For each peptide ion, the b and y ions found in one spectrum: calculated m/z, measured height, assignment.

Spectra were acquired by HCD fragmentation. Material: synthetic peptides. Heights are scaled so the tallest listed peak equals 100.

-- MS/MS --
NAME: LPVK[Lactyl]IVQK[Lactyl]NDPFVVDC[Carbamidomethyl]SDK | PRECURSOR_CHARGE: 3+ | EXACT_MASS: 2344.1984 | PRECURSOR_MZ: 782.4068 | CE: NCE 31
"m/z","Abund (%)","Ion"
"147.113","68","y1"
"211.144","44","b2"
"262.140","51","y2"
"310.213","8","b3"
"349.172","16","y3"
"509.202","5","y4"
"510.329","100","b4"
"525.832","34","b8++"
"623.413","80","b5"
"640.366","27","b10++"
"688.893","10","b11++"
"722.481","90","b6"
"812.370","17","y13++"
"822.366","41","y7"
"850.540","54","b7"
"999.024","2","b16++"
"1050.656","9","b8"
"1100.054","20","b18++"
"1279.726","9","b10"
"1295.557","3","y11"

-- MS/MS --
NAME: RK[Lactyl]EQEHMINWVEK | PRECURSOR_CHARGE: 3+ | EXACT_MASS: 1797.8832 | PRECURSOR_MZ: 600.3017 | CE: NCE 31
"m/z","Abund (%)","Ion"
"147.113","74","y1"
"276.155","39","y2"
"307.666","2","b4++"
"338.177","1","y5++"
"357.224","3","b2"
"372.188","5","b5++"
"375.224","8","y3"
"440.717","70","b6++"
"460.239","2","y7++"
"486.267","16","b3"
"506.237","38","b7++"
"528.768","11","y8++"
"561.303","8","y4"
"562.779","28","b8++"
"614.326","14","b4"
"619.801","100","b9++"
"657.319","2","y10++"
"675.346","11","y5"
"712.841","43","b10++"
"721.840","1","y11++"
"743.368","46","b5"
"762.375","12","b11++"
"788.430","16","y6"
"880.427","14","b6"
"919.471","15","y7"
"1011.468","4","b7"
"1056.530","2","y8"
"1124.552","7","b8"
"1185.572","1","y9"
"1238.595","2","b9"
"1424.674","1","b10"

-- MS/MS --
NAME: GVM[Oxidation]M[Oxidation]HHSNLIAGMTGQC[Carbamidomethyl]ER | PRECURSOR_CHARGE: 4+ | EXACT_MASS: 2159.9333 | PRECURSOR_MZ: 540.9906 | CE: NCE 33
"m/z","Abund (%)","Ion"
"157.097","7","b2"
"175.119","34","y1"
"304.133","4","b3"
"304.162","18","y2"
"463.684","43","b8++"
"520.226","100","b9++"
"525.245","47","y14+++"
"576.768","25","b10++"
"612.287","23","b11++"
"640.797","63","b12++"
"649.272","38","y5"
"926.361","4","b8"
"1039.445","6","b9"

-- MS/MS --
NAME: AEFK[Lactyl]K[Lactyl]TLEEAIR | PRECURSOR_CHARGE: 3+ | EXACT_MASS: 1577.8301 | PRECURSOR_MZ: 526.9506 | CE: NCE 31
"m/z","Abund (%)","Ion"
"175.119","35","y1"
"180.124","1","y3++"
"201.087","33","b2"
"288.203","9","y2"
"348.155","2","b3"
"359.240","24","y3"
"365.708","1","y6++"
"374.697","2","b5++"
"425.221","8","b6++"
"481.763","1","b7++"
"488.283","46","y4"
"548.271","20","b4"
"616.348","5","y9++"
"617.325","100","y5"
"730.409","21","y6"
"748.388","9","b5"
"754.404","1","y11++"
"831.457","29","y7"
"849.435","5","b6"
"962.519","2","b7"
"1031.573","7","y8"

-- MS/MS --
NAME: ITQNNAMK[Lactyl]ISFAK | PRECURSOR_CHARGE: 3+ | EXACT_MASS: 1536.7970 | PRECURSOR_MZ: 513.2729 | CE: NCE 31
"m/z","Abund (%)","Ion"
"147.113","100","y1"
"183.113","10","y3++"
"215.139","29","b2"
"218.150","27","y2"
"343.198","39","b3"
"365.218","24","y3"
"448.749","9","y7++"
"452.250","70","y4"
"457.241","11","b4"
"484.268","3","y8++"
"541.289","2","y9++"
"565.334","54","y5"
"571.283","43","b5"
"642.321","11","b6"
"696.353","2","b12++"
"765.451","47","y6"
"773.361","2","b7"
"896.491","37","y7"
"967.528","5","y8"

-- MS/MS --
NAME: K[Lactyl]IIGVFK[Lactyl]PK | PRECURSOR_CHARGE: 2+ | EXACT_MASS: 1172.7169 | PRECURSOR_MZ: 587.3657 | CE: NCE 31
"m/z","Abund (%)","Ion"
"147.113","40","y1"
"244.166","100","y2"
"296.179","3","y4++"
"314.207","37","b2"
"345.713","1","y5++"
"374.224","2","y6++"
"427.292","6","b3"
"444.282","13","y3"
"583.381","2","b5"
"591.350","5","y4"
"690.419","4","y5"
"730.450","5","b6"
"747.440","36","y6"
"860.524","48","y7"
"973.608","7","y8"

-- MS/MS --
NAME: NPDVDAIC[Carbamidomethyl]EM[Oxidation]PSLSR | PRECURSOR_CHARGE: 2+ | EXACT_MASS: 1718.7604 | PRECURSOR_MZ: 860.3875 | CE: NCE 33
"m/z","Abund (%)","Ion"
"175.119","77","y1"
"212.103","100","b2"
"262.151","19","y2"
"327.130","32","b3"
"426.198","22","b4"
"462.267","7","y4"
"541.225","17","b5"
"559.320","66","y5"
"612.262","28","b6"
"706.355","15","y6"
"835.398","20","y7"

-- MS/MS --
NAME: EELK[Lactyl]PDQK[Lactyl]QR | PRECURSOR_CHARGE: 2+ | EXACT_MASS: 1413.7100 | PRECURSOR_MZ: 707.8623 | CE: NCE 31
"m/z","Abund (%)","Ion"
"175.119","23","y1"
"259.092","12","b2"
"303.178","5","y2"
"335.176","1","b5++"
"372.177","9","b3"
"422.220","6","y6++"
"503.294","6","y3"
"522.278","11","y7++"
"572.293","2","b4"
"578.820","1","y8++"
"631.352","10","y4"
"746.379","4","y5"
"843.432","100","y6"
"1043.548","9","y7"
"1156.632","5","y8"